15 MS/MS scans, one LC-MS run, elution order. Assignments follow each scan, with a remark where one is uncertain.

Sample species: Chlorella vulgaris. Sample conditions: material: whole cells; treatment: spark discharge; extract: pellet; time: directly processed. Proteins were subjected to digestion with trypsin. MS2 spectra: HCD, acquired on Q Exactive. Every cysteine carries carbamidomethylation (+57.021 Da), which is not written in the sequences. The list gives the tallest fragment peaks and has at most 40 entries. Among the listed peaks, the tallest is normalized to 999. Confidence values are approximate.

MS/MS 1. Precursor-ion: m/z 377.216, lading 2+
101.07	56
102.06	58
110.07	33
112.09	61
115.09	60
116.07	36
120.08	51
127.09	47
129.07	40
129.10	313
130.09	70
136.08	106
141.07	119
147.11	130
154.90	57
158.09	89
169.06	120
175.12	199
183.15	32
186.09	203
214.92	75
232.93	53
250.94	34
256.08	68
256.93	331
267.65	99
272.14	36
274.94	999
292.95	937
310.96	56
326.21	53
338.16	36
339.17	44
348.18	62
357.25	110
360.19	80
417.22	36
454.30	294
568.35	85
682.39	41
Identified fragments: y1 +K = 147.11, y3 +PL = 357.25, y4 +P = 454.30, y5 +N = 568.35, y6 +N = 682.39, b2 +AN = 186.09, y1-H2O = 129.10, y1-NH3 = 130.09, b2-NH3 = 169.06, a2 = 158.09, a3 = 272.14
Best match: ANNPPLK (prob. 0.99)

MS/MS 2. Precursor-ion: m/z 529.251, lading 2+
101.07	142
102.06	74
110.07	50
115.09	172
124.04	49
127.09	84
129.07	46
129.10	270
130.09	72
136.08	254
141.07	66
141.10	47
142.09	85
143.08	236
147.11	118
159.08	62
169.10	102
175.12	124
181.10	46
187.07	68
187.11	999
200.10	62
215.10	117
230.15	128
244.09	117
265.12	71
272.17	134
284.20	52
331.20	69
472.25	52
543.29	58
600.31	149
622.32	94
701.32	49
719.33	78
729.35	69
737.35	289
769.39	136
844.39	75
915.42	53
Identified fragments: y1 +R = 175.12, y2 +P = 272.17, y4 +AE = 472.25, y5 +A = 543.29, y6 +G = 600.31, y7 +E = 729.35, y8 +D = 844.39, y9 +A = 915.42, b2 +AA = 143.08, a2 = 115.09, GAA internal = 200.10, imm. E = 102.06
Best match: AAADEGAAEPR (prob. 0.99)

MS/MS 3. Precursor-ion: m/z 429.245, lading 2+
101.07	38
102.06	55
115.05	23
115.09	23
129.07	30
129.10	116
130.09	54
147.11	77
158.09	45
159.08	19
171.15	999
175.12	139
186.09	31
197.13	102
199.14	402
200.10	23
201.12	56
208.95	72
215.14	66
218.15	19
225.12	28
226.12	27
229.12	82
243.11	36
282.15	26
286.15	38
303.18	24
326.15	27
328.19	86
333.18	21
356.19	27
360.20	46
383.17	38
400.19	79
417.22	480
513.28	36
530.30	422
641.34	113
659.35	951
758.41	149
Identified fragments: y1 +R = 175.12, y2 +Q = 303.18, y3 +G = 360.20, y4 +G = 417.22, y5 +I = 530.30, y6 +E = 659.35, y7 +V = 758.41, b2 +VV = 199.14, b3 +E = 328.19, y1-NH3 = 158.09, y2-NH3 = 286.15, y4-NH3 = 400.19, y5-NH3 = 513.28, y6-H2O = 641.34, a2 = 171.15, GG internal = 115.05, GQ internal = 186.09, VE-CO internal = 201.12, VE internal = 229.12, GGQ internal = 243.11, IGGQ internal = 356.19, imm. Q = 101.07, imm. E = 102.06
Best match: VVEIGGQR (prob. 0.99)

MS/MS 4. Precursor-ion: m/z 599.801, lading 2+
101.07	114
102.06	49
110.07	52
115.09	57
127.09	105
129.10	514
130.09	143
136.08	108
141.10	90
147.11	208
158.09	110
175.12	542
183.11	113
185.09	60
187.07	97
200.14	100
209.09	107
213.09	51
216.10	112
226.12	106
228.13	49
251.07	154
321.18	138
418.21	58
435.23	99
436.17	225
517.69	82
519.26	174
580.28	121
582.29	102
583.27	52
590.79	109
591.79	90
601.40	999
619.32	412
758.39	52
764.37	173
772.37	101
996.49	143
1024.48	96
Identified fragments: y1 +R = 175.12, y3 +PY = 435.23, y5 +PS = 619.32, b2 +[Gln->pyro-Glu]-QP = 209.09, b5 +SQR = 580.28, b7 +PS = 764.37, b9 +PY = 1024.48, y1-NH3 = 158.09, y3-NH3 = 418.21, y6-NH3 = 758.39, a9 = 996.49, precursor-H2O²⁺ = 590.79, imm. Q = 101.07, imm. Y = 136.08
Best match: [Gln->pyro-Glu]-QPSQRPSPYR (prob. 0.90)

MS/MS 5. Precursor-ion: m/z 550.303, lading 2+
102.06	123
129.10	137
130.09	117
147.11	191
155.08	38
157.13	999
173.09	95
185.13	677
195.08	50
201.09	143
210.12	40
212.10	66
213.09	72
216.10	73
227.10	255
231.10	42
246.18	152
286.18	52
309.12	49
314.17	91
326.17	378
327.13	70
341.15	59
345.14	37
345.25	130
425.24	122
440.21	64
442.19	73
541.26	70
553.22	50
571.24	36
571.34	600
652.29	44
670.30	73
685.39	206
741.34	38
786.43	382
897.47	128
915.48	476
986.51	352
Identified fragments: y1 +K = 147.11, y2 +V = 246.18, y3 +V = 345.25, y5 +PE = 571.34, y5²⁺ = 286.18, y6 +N = 685.39, y7 +T = 786.43, y8 +E = 915.48, y9 +A = 986.51, b2 +LA = 185.13, b3 +E = 314.17, y1-H2O = 129.10, y1-NH3 = 130.09, y8-H2O = 897.47, a2 = 157.13, AE-CO internal = 173.09, AE internal = 201.09, NP internal = 212.10, ET-H2O internal = 213.09, TN internal = 216.10, PE internal = 227.10, ET internal = 231.10, PEV internal = 326.17, ETN-H2O internal = 327.13, NPE internal = 341.15, ETN internal = 345.14, PEVV internal = 425.24, NPEV internal = 440.21, ETNP internal = 442.19, imm. E = 102.06
Best match: LAETNPEVVK (prob. 0.99)

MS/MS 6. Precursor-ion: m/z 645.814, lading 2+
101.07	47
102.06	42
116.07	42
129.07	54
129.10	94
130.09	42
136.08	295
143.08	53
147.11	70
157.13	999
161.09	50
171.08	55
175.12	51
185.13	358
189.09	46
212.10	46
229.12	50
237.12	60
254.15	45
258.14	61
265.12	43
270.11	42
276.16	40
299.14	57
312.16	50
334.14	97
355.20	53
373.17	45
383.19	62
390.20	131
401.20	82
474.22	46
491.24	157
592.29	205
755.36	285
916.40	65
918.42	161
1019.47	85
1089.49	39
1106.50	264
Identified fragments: y1 +K = 147.11, y2 +E = 276.16, y3 +N = 390.20, y4 +T = 491.24, y5 +T = 592.29, y6 +Y = 755.36, y7 +Y = 918.42, y8 +T = 1019.47, y9 +S = 1106.50, b2 +AI = 185.13, y1-H2O = 129.10, y1-NH3 = 130.09, y2-H2O = 258.14, y3-NH3 = 373.17, y4-NH3 = 474.22, b3-H2O = 254.15, b4-H2O = 355.20, a2 = 157.13, ST-CO internal = 161.09, ST-H2O internal = 171.08, ST internal = 189.09, TY-CO internal = 237.12, TY internal = 265.12, imm. E = 102.06, imm. Y = 136.08
Best match: AISTYYTTNEK (prob. 0.99)

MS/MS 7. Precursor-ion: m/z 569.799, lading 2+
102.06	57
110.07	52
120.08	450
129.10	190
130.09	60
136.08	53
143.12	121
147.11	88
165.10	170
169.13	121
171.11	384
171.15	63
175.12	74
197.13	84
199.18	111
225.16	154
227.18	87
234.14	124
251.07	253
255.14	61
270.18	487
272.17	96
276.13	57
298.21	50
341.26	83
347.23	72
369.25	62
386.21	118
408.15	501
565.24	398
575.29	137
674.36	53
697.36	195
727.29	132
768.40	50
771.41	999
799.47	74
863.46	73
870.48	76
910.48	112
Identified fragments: y1 +K = 147.11, y2 +S = 234.14, y3 +L = 347.23, y8 = 863.46, b2 +FQ = 276.13, y1-H2O = 129.10, y1-NH3 = 130.09, y8-CH4SO = 799.47, imm. F = 120.08
Best match: FQGM[Oxidation]QAILSK (prob. 0.90)
Likely co-fragmented peptide: LLAAAPAAGEPR [z=2] - y1 = 175.12, b2 = 227.18, y2 = 272.17, b3 = 298.21, b4 = 369.25, y7 = 697.36, y8 = 768.40, y10 = 910.48

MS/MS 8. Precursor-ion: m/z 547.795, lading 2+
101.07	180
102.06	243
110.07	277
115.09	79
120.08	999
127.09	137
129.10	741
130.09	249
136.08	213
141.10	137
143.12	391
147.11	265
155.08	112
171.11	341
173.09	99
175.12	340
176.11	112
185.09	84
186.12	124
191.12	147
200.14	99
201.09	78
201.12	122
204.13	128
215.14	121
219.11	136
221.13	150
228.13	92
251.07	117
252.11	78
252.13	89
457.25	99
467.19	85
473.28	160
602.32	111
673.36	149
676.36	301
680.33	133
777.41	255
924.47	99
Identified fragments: y1 +K = 147.11, y2 +G = 204.13, y7 = 676.36, y8 +T = 777.41, y9 +F = 924.47, b2 +VA = 171.11, y1-H2O = 129.10, y1-NH3 = 130.09, y2-H2O = 186.12, a2 = 143.12, imm. F = 120.08
Best match: VAFTGSTNIGK (prob. 0.99)

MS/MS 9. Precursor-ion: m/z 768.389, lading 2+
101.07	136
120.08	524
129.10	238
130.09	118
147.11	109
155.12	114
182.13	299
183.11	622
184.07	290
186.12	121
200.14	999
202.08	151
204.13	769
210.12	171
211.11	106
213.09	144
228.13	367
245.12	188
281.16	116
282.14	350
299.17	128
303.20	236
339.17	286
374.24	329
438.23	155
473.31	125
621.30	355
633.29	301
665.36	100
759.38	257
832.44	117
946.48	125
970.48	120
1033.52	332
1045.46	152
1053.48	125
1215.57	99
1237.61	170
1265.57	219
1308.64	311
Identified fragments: y1 +K = 147.11, y2 +G = 204.13, y3 +V = 303.20, y4 +A = 374.24, y5 +V = 473.31, y8 +TEE = 832.44, y9 +N = 946.48, y10 +S = 1033.52, y12 +GF = 1237.61, y13 +A = 1308.64, b2 +QV = 228.13, b3 +A = 299.17, y1-H2O = 129.10, y1-NH3 = 130.09, y2-H2O = 186.12, b2-H2O = 210.12, b2-NH3 = 211.11, b3-H2O = 281.16, b3-NH3 = 282.14, b4-NH3 = 339.17, b10-H2O = 1045.46, b12-H2O = 1215.57, a1 = 101.07, a2 = 200.14, precursor-H2O²⁺ = 759.38, SN-H2O internal = 184.07, SN internal = 202.08, imm. F = 120.08
Best match: QVAGFSNTEEVAVGK (prob. 0.99)

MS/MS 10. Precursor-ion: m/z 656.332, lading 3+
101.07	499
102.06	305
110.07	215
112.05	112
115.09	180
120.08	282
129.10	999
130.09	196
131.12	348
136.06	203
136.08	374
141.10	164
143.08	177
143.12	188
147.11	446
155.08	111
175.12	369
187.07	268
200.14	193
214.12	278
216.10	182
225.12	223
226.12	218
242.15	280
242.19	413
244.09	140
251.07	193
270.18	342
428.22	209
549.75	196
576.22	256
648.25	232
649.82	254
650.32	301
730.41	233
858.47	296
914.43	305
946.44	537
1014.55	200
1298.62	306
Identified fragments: y1 +K = 147.11, y8 = 914.43, y12 = 1298.62, y12²⁺ = 649.82, b2 +LQ = 242.15, b4 +DA = 428.22, y1-H2O = 129.10, y1-NH3 = 130.09, b2-NH3 = 225.12, imm. Q = 101.07, imm. H = 110.07, y12²⁺ isotope = 650.32
Best match: LQDALQPSSLSVQNDSHK (prob. 0.90)

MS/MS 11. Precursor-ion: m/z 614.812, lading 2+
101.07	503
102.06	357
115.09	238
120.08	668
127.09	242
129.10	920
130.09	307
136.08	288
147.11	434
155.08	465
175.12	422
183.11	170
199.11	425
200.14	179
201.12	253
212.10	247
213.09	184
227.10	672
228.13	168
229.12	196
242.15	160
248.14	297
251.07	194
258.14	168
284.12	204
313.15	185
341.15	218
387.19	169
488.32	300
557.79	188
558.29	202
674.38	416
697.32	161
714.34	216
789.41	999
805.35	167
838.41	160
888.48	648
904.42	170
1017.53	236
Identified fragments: y1 +R = 175.12, y4 +IIS = 488.32, y6 +AD = 674.38, y7 +D = 789.41, y8 +V = 888.48, y9 +E = 1017.53, y10²⁺ +P = 557.79, b3 +GGP = 212.10, b4 +E = 341.15, a4 = 313.15, GPE internal = 284.12, imm. E = 102.06, y10²⁺ isotope = 558.29
Best match: GGPEVDADIISR (prob. 0.99)

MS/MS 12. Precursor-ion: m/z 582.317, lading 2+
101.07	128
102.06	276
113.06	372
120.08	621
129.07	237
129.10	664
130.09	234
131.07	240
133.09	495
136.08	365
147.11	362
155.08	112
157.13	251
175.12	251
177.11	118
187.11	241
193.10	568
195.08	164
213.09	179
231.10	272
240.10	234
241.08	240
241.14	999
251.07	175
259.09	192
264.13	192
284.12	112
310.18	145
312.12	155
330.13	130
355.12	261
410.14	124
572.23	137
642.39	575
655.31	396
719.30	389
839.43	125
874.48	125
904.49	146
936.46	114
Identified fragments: y1 +K = 147.11, y8 = 936.46, y1-H2O = 129.10, y1-NH3 = 130.09, imm. E = 102.06, imm. F = 120.08
Best match: KVEDAVEFVK (prob. 0.60)

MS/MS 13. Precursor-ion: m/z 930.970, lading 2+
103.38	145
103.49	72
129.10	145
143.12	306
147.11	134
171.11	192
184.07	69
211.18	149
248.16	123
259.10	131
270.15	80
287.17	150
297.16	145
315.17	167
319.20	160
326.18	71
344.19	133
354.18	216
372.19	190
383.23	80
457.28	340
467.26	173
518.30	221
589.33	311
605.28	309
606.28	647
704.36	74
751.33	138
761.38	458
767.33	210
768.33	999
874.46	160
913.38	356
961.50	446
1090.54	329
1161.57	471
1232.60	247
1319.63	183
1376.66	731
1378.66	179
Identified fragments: y1 +K = 147.11, y2 +T = 248.16, y3 +A = 319.20, y6 +GAA = 518.30, y7 +A = 589.33, y8 +D = 704.36, y9 +G = 761.38, y10 +L = 874.46, y11 +S = 961.50, y12 +E = 1090.54, y13 +A = 1161.57, y14 +A = 1232.60, y15 +S = 1319.63, y16 +G = 1376.66, b2 +GI = 171.11, b4 +GS = 315.17, b5 +G = 372.19, y1-H2O = 129.10, b4-H2O = 297.16, b5-H2O = 354.18, b6-H2O = 467.26, a2 = 143.12, a4 = 287.17, a5 = 344.19
Best match: GIGSGIGSAAESLGDAGAAATK (prob. 0.99)

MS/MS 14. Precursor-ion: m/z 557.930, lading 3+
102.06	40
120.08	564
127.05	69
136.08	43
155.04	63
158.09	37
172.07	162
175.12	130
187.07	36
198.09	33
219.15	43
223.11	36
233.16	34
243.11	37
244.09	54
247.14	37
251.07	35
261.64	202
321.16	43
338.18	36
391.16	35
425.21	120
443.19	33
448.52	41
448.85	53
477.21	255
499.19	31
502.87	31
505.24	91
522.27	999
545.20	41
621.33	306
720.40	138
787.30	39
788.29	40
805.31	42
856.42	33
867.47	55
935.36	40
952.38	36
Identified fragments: y1 +R = 175.12, y2 +Y = 338.18, y3 +S = 425.21, y4 +P = 522.27, y4²⁺ = 261.64, y5 +V = 621.33, y6 +V = 720.40, y7 +F = 867.47, b2 +GN = 172.07, b3 +A = 243.11, b9 = 805.31, b10 +F = 952.38, y1-NH3 = 158.09, y2-NH3 = 321.16, y4-NH3 = 505.24, b2-NH3 = 155.04, b6-NH3 = 545.20, b9-H2O = 787.30, b9-NH3 = 788.29, AD internal = 187.07, FV-CO internal = 219.15, ADG internal = 244.09, FV internal = 247.14, ADGF internal = 391.16, imm. E = 102.06, imm. F = 120.08, imm. Y = 136.08
Best match: GNADGFGGEFVVPSYR (prob. 0.99)

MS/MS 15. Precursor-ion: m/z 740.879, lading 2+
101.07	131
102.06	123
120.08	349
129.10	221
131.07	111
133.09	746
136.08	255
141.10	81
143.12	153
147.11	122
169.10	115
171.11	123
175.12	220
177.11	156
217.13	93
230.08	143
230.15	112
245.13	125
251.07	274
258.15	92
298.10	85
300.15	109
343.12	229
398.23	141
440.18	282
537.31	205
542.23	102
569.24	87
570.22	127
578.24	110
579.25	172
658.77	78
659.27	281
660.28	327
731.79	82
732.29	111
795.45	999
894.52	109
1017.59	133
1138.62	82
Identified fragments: y1 +R = 175.12, y9 = 795.45, y9²⁺ = 398.23, y10 +V = 894.52, b3 +[Acetyl]-ADN = 343.12, b4 +P = 440.18, b5-NH3 = 570.22, imm. F = 120.08
Best match: [Acetyl]-ADNPFVPPAAAAAAR (prob. 0.90)